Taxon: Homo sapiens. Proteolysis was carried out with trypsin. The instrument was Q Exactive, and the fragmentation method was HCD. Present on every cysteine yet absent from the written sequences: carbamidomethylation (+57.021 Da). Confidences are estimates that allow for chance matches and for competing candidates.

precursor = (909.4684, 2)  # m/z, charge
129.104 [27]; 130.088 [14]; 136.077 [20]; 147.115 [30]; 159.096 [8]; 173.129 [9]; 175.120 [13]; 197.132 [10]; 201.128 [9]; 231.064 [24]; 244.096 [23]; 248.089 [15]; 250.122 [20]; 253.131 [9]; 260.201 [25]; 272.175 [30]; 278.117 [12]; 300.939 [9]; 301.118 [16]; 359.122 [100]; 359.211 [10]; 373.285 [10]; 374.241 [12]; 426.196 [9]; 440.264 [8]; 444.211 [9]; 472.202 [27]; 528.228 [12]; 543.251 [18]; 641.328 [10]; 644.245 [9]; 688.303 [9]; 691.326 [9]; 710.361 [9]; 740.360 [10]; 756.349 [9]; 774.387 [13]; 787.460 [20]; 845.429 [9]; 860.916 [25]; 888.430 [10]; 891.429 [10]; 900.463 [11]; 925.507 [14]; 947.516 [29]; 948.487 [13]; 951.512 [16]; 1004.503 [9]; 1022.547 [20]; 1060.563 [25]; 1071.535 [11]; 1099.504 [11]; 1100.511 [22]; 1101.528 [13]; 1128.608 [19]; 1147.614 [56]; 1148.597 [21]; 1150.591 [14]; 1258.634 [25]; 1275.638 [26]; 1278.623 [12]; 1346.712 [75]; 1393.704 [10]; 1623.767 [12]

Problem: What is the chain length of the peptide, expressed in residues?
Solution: Number of residues: 16.

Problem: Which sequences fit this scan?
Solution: DDQIAQSLCGEDLIIK
ID confidence: 0.99

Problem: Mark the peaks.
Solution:
b3: 359.122
y12: 1346.712
y10: 1147.614
y1: 147.115
y1-H2O: 129.104
b4: 472.202
y11: 1275.638
y9: 1060.563
y11-NH3: 1258.634
y2: 260.201
b2: 231.064
internal DQ: 244.096
y7: 787.460
b5: 543.251
y1-NH3: 130.088
p-H2O(2+): 900.463
y3: 373.285
a4: 444.211

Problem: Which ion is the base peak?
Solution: Peak m/z 359.122 -> b3: the first 3 residues (DDQ), charge 1+.

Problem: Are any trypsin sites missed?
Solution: There are none.

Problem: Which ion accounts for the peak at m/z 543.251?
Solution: The annotation at m/z 543.251 is b5, which stands for the first 5 residues (DDQIA), charge 1+.

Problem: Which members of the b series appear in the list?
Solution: b2, b3, b4 and b5.